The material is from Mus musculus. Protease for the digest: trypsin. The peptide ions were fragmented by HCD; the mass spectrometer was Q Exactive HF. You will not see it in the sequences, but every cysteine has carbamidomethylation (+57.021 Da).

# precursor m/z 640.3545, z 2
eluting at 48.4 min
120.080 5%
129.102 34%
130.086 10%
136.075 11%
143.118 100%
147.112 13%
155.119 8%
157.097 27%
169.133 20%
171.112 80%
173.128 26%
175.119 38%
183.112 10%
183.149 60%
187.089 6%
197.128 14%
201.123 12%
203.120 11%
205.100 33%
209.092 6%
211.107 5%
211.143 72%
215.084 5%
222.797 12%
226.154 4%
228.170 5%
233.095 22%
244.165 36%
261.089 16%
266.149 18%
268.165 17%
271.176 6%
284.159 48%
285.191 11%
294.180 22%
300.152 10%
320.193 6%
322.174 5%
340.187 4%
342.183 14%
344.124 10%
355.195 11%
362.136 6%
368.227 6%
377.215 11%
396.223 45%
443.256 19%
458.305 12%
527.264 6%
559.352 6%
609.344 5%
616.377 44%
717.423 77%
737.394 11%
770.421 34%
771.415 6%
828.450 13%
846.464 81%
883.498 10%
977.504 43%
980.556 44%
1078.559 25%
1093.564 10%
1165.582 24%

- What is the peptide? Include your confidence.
  AVEPLMPVAQPK
Posterior probability: 99%
Runners-up: n/a

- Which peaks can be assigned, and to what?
  y1-H2O (129.102), y1-NH3 (130.086), a2 (143.118), y1 (147.112), b2 (171.112), y2-H2O (226.154), y2 (244.165), internal PVA (268.165), b3 (300.152), y6(2+) (320.193), internal EPL-H2O (322.174), internal EPL (340.187), internal PLM (342.183), y3-NH3 (355.195), internal PVAQ (396.223), y4 (443.256), internal PLMPVA (609.344), y7 (770.421), y8 (883.498), y9 (980.556)

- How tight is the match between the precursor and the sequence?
  m/z (calc) = 640.3576; error = -4.8 ppm.

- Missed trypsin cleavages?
  No, none.

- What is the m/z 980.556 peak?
  m/z 980.556 represents y9, namely the last 9 residues (PLMPVAQPK), charge 1+.